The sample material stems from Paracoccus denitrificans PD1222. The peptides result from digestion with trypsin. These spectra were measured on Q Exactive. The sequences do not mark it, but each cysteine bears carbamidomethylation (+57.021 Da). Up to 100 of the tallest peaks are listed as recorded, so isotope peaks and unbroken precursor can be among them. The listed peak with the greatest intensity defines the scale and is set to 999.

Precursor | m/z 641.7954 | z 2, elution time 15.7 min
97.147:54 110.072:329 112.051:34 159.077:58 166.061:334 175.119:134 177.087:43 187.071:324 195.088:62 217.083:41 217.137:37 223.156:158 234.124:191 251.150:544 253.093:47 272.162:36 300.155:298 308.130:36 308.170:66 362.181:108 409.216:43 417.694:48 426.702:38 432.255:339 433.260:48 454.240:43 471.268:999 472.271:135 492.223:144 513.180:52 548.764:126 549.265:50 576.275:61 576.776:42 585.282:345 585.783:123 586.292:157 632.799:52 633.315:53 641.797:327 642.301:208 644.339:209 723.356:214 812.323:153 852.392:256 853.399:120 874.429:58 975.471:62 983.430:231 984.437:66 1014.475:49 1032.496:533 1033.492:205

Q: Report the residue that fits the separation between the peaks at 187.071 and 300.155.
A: Spacing 113.084 -> leucine or isoleucine (L/I), residue mass 113.084.

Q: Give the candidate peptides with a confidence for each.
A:
- GEIMEHDPQAR, probability 0.99

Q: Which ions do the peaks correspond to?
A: 175.119 is y1; 471.268 is y4; 723.356 is y6; 362.181 is y6^2+; 852.392 is y7; 426.702 is y7^2+; 983.430 is y8; 492.223 is y8^2+; 548.764 is y9^2+; 187.071 is b2; 300.155 is b3; 812.323 is b7; 454.240 is y4-17; 417.694 is y7-18^2+; 159.077 is a2; 272.162 is a3; 632.799 is prec-18^2+; 641.797 is prec^2+; 253.093 is int HD; 513.180 is int MEHD; 110.072 is imm. H; 472.271 is y4 M+1; 549.265 is y9^2+ M+1; 642.301 is prec^2+ M+1; 853.399 is y7 M+1; 984.437 is y8 M+1

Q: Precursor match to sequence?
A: With a calculated m/z of 641.7959, the error comes to -0.7 ppm.

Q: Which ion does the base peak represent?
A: Ion: y4. m/z: 471.268. Corresponds to the last 4 residues (PQAR), charge 1+.